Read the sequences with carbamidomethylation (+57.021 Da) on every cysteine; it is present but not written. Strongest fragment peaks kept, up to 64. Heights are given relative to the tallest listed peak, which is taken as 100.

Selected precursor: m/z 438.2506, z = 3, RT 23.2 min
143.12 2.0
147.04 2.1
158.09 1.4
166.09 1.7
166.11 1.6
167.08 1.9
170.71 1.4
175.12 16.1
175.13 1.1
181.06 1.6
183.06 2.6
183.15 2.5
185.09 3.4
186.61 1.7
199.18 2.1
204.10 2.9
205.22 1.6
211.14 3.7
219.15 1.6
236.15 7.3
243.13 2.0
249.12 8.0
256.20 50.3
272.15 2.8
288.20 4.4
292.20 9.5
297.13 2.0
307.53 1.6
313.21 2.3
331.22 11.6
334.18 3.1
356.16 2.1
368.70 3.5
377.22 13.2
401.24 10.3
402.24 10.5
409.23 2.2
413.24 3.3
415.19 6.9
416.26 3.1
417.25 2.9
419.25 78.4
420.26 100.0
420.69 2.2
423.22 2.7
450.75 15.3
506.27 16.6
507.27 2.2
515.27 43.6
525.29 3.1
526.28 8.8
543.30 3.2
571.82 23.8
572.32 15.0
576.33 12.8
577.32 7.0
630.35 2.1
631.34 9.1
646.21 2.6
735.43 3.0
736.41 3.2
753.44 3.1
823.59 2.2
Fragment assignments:
143.12  a1
158.09  y1-NH3
166.11  y2++
175.12  y1
256.20  a2
272.15  y4++
313.21  y2-H2O
331.22  y2
368.70  y6-NH3++
377.22  y6++
413.24  b3
423.22  int. PLPD
450.75  y7++
506.27  y8-H2O++
515.27  y8++
525.29  y4-H2O
526.28  y4-NH3
543.30  y4
571.82  y9++
735.43  y6-H2O
736.41  y6-NH3
753.44  y6
Sequence: [+42.0106]-KIEFPLPDRR
Confidence: very likely, 95%
Mods: acetylation on the N-terminus; Theoretical neutral mass: 1311.7299 Da; Cleavages seen: 7 of 9; Protein: 26S proteasome regulatory subunit 6B (PSMC4, P43686); Position in protein: 330-339; Neutral mass: 1311.730 Da; Order not shown by the fragments: P5-L6, P7-D8

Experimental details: Biological source: Homo sapiens. The sample: run type: fraction series; strain: Jurkat; material: cell lysate; extract: ubiquitinated peptides (COFRADIC enrichment); method: Q Exactive. Protease: trypsin. Fragmented by HCD.